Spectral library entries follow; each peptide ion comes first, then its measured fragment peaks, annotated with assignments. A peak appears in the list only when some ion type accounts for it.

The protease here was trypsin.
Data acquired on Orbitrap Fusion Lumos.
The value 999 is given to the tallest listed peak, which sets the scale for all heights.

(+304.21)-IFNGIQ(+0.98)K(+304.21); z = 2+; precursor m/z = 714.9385
305.214 : 672 "intact tag", 390.303 : 348 "a1", 418.298 : 928 "b1", 451.319 : 999 "y1", 565.363 : 380 "b2", 580.365 : 357 "y2", 679.405 : 413 "b3", 706.429 : 309 "p-NH3(2+)",
750.465 : 241 "y4", 849.517 : 252 "b5", 864.510 : 263 "y5", 978.551 : 278 "b6", 1011.579 : 551 "y6"
Match confidence: high

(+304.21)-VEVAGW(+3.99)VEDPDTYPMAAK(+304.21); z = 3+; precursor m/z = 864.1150
213.087 : 235 "int DP", 296.123 : 259 "int PDT-H2O", 305.214 : 93 "intact tag", 314.133 : 159 "int PDT", 404.281 : 113 "b1", 411.244 : 106 "y5(2+)", 451.317 : 276 "y1", 522.355 : 460 "y2",
533.323 : 189 "b2", 593.393 : 372 "y3", 632.391 : 404 "b3", 703.428 : 372 "b4", 724.429 : 231 "y4", 760.453 : 151 "b5", 821.483 : 999 "y5", 950.525 : 225 "b6",
1049.586 : 149 "b7", 1178.636 : 107 "b8", 1293.661 : 243 "b9"
Match confidence: fairly high

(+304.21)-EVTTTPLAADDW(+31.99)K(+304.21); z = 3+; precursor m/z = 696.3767
183.149 : 412 "int PL-CO", 211.143 : 359 "int PL", 282.181 : 276 "int PLA", 305.213 : 114 "intact tag", 353.216 : 67 "int PLAA", 434.256 : 361 "b1", 451.319 : 999 "y1", 505.329 : 69 "a2",
533.324 : 476 "b2", 583.269 : 67 "int PLAADD", 616.360 : 88 "b3-H2O", 617.322 : 68 "y8-H2O(2+)", 634.371 : 355 "b3", 651.380 : 345 "y2-H2O", 669.387 : 130 "y2", 717.406 : 432 "b4-H2O",
735.420 : 390 "b4", 766.401 : 182 "y3-H2O", 784.414 : 139 "y3", 808.469 : 116 "a5", 818.456 : 740 "b5-H2O", 836.466 : 850 "b5", 881.432 : 142 "y4-H2O", 899.443 : 238 "y4",
952.467 : 140 "y5-H2O", 970.476 : 144 "y5", 1023.506 : 109 "y6-H2O", 1041.514 : 112 "y6", 1046.606 : 134 "b7"
Match confidence: fairly high

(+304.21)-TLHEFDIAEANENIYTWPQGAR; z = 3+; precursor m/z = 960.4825
244.093 : 59 "int NE", 328.707 : 112 "b3(2+)", 393.228 : 227 "b4(2+)", 491.355 : 56 "a2", 519.346 : 128 "b2", 524.274 : 999 "b6(2+)", 528.288 : 255 "y5", 580.816 : 124 "b7(2+)",
616.335 : 198 "b8(2+)", 656.407 : 72 "b3", 680.857 : 236 "b9(2+)", 714.366 : 105 "y6", 716.377 : 87 "b10(2+)", 815.414 : 122 "y7", 837.923 : 155 "b12(2+)", 978.473 : 213 "y8",
1047.547 : 65 "b6", 1448.679 : 95 "y12"
Match confidence: high